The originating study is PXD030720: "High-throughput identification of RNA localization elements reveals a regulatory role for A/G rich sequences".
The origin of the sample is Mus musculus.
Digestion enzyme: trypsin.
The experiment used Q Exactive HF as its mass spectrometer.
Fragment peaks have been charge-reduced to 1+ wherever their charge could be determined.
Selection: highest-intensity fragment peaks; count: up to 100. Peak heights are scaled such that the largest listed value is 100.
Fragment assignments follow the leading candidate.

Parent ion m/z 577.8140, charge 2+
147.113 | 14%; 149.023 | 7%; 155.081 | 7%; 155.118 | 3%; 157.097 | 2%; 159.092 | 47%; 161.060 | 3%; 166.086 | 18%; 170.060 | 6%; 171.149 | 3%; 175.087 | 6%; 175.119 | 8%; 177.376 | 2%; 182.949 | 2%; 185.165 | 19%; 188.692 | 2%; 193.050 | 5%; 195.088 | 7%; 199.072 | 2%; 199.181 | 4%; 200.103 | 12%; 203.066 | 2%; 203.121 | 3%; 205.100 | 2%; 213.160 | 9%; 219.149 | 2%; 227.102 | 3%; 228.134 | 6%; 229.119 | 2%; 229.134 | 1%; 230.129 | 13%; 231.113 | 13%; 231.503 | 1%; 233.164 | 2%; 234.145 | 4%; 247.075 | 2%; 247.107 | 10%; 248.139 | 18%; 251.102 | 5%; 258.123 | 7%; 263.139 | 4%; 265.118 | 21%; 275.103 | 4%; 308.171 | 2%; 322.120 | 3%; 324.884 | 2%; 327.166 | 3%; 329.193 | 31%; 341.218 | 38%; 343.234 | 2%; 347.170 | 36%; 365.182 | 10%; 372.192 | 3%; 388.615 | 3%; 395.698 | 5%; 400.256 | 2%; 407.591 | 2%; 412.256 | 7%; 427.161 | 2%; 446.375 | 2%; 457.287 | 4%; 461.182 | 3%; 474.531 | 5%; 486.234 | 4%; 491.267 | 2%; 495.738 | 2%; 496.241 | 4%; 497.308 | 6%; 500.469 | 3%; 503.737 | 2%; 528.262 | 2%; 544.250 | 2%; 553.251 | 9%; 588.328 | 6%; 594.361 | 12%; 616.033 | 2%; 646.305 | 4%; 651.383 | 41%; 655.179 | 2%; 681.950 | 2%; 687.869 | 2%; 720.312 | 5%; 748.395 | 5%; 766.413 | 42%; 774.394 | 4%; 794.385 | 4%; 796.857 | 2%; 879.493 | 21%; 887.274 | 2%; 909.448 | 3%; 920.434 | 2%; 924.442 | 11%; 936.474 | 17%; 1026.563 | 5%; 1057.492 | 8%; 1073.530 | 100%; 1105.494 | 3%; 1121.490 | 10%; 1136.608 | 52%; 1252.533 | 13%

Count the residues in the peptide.
Peptide length = 11 residues.

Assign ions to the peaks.
y1+ +K = 147.113, y3+ +PV = 343.234, y4+ +G = 400.256, y5+ +P = 497.308, y6+ +P = 594.361, y7+ +G = 651.383, y8+ +D = 766.413, y9+ +I = 879.493, y10+ +F = 1026.563, b9+ = 909.448, y8-H2O+ = 748.395, b2-H2O+ = 258.123, b3-NH3+ = 372.192, b4-H2O+ = 486.234, b8-H2O+ = 794.385, a2+ = 248.139

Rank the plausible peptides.
1. QFIDGPPGPVK [0.99]

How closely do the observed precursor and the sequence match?
Taking 577.8139 as the calculated m/z, the error equals +0.2 ppm.